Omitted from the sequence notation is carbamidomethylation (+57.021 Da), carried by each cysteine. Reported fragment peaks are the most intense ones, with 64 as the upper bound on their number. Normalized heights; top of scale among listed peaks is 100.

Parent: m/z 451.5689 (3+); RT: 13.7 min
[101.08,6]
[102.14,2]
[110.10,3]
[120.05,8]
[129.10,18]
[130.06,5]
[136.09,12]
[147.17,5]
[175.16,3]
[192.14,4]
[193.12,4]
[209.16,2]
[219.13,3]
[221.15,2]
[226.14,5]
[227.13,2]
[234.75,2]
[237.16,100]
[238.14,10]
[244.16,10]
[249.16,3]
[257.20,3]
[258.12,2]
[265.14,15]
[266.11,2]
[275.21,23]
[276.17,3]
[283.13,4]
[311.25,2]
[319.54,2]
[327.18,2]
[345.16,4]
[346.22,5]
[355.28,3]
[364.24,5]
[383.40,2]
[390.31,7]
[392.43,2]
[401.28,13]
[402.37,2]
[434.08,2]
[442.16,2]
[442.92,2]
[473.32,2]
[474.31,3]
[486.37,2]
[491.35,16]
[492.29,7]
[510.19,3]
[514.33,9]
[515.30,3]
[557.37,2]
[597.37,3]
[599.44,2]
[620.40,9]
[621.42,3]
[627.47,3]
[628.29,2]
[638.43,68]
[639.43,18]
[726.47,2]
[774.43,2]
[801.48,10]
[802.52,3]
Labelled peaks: {"y1": 147.17, "y3": 355.28, "y5": 597.37, "y6": 726.47, "b3": 401.28, "b4": 514.33, "b5": 627.47, "y1-H2O": 129.10, "y6-H2O(3+)": 237.16, "H immonium": 110.10, "b3 iso1": 402.37, "b4 iso1": 515.30, "b5 iso1": 628.29}
Putative peptide: ERDILENQHAK
How sure: 0.90
Modified residues: none
Elemental formula: C56H93N19O20
Calculated mass: 1351.6844 Da
Error: +0.3 ppm
Intensity explained: 34%
Source protein: Uncharacterized protein (TGME49_202220, S8F387)
Position in protein: 363-373
Order not shown by the fragments: E1-D3, N7-Q8, H9-A10

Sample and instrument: The specimen is from Toxoplasma gondii. The proteins had been digested by trypsin. Note that the instrument was Orbitrap Eclipse. Expect fragment mass errors of up to 0.5 m/z.